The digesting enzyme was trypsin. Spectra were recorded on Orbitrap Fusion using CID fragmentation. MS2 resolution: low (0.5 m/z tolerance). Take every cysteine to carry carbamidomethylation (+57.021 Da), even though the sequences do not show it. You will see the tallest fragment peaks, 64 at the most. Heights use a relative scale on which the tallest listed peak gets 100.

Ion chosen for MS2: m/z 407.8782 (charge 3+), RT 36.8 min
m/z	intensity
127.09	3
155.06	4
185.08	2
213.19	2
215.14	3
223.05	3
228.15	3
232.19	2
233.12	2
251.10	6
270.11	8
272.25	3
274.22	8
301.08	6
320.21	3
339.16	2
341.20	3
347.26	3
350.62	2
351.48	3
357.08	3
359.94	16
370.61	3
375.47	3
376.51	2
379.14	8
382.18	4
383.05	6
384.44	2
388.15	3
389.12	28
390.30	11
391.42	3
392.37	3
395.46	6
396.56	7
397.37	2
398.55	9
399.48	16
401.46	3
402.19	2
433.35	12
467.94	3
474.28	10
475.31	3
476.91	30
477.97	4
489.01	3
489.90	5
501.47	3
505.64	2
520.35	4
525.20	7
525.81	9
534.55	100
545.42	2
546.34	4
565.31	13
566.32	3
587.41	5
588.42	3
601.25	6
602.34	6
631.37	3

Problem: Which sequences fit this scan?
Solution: GPDSFPFNGRK (probable)

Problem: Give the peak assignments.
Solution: 155.06 b(2), 270.11 b(3), 357.08 b(4), 359.94 y(6)^2+, 389.12 y(10)^3+, 433.35 y(7)^2+, 474.28 y(4), 475.31 y(4) isotope, 476.91 y(8)^2+, 534.55 y(9)^2+, 601.25 b(6)

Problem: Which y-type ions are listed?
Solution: y4, y6, y7, y8, y9 and y10.

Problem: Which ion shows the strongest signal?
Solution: Peak at m/z 534.55, assigned y(9)^2+: the last 9 residues (DSFPFNGRK), charge 2+.

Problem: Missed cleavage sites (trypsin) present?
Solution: The peptide has 1, after R10.